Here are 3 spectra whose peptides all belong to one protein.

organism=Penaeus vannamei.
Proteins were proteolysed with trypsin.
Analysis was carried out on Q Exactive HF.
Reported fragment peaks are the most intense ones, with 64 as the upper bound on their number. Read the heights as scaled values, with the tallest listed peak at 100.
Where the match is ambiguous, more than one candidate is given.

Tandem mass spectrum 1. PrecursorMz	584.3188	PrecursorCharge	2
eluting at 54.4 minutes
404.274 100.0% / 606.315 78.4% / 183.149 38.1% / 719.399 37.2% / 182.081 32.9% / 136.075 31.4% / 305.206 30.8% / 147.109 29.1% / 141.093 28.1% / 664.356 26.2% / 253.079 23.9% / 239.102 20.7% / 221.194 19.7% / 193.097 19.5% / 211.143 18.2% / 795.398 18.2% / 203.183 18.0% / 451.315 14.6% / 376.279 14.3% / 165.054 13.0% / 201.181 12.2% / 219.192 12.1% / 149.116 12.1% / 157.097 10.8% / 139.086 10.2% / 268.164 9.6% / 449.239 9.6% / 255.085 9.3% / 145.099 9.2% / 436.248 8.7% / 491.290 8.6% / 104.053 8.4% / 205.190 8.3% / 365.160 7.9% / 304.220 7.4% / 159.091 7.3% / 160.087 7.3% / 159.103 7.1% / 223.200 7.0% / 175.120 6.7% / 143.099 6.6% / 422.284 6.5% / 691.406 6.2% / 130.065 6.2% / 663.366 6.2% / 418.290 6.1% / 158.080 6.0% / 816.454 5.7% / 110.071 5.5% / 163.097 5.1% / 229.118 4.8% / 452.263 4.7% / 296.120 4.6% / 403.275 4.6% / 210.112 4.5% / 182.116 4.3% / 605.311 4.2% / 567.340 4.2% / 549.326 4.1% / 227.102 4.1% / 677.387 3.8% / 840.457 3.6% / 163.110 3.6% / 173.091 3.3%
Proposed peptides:
- (itraq8)-WDIPIGY	98%
What each peak is: 136.075 imm. Y, 159.091 imm. W, 182.081 y1, 239.102 y2, 268.164 internal PIG, 449.239 y4, 491.290 b1, 606.315 b2, 691.406 a3, 719.399 b3, 816.454 b4

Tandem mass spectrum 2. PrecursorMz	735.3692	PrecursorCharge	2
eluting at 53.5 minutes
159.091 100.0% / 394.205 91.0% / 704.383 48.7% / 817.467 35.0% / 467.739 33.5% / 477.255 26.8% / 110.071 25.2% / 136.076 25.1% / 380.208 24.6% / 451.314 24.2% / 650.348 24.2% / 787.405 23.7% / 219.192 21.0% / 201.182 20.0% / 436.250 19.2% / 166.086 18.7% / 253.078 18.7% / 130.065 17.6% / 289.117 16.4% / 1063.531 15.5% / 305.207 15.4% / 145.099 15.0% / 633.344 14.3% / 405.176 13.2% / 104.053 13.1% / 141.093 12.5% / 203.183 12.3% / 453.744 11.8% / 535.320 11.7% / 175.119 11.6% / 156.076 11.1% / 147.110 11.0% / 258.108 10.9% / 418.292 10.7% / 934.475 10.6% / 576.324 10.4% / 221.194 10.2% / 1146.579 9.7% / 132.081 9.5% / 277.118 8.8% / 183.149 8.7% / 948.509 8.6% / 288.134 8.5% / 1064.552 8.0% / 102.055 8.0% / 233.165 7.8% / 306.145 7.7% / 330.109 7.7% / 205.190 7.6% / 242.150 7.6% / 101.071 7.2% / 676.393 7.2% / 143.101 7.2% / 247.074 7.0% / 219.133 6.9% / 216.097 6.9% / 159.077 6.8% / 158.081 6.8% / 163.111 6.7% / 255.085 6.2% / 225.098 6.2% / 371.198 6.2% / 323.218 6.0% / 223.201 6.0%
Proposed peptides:
- (itraq8)-GDVGAIMDTWT	99%
What each peak is: 102.055 y1-H2O, 104.053 imm. M, 159.091 imm. W, 242.150 internal GAI, 288.134 y2-H2O, 306.145 y2, 477.255 b2, 576.324 b3, 633.344 b4, 704.383 b5, 817.467 b6, 948.509 b7, 1063.531 b8, 1146.579 b9-H2O

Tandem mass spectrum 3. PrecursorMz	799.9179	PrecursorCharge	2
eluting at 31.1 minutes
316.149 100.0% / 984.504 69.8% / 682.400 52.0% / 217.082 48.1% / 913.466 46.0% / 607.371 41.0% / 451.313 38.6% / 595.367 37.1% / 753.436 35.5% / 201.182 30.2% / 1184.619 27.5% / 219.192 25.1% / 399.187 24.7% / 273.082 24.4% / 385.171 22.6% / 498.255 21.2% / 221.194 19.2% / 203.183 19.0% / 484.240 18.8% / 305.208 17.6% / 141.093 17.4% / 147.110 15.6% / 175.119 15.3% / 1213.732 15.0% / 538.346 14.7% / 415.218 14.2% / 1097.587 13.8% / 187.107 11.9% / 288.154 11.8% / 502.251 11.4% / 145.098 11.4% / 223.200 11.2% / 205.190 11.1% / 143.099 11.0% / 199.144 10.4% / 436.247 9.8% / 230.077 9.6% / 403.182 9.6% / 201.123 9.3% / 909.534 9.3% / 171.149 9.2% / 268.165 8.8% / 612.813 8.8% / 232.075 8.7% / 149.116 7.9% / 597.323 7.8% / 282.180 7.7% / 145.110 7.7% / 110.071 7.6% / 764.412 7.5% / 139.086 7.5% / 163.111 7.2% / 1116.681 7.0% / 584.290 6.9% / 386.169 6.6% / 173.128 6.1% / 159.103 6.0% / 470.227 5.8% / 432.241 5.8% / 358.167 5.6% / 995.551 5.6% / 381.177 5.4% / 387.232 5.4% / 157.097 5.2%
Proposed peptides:
- TDVVSIAC(cam)ASGSK(itraq8)	99%
What each peak is: 171.149 internal VV-CO, 173.128 internal SI-CO, 187.107 internal VS, 199.144 internal VV, 201.123 internal SI, 217.082 b2, 232.075 internal AC(cam), 288.154 a3, 316.149 b3, 415.218 b4, 451.313 y1, 484.240 b5-H2O, 502.251 b5, 538.346 y2, 595.367 y3, 597.323 b6-H2O, 682.400 y4, 753.436 y5, 913.466 y6, 984.504 y7, 1097.587 y8, 1184.619 y9

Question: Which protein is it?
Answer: Glutamyl aminopeptidase (C7M84_015081, A0A423SRS7).

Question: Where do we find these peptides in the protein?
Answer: GDVGAIMDTWT (88-98), WDIPIGY (142-148), TDVVSIACASGSK (304-316).

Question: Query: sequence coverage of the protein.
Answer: 31 of 349 residues covered (9%).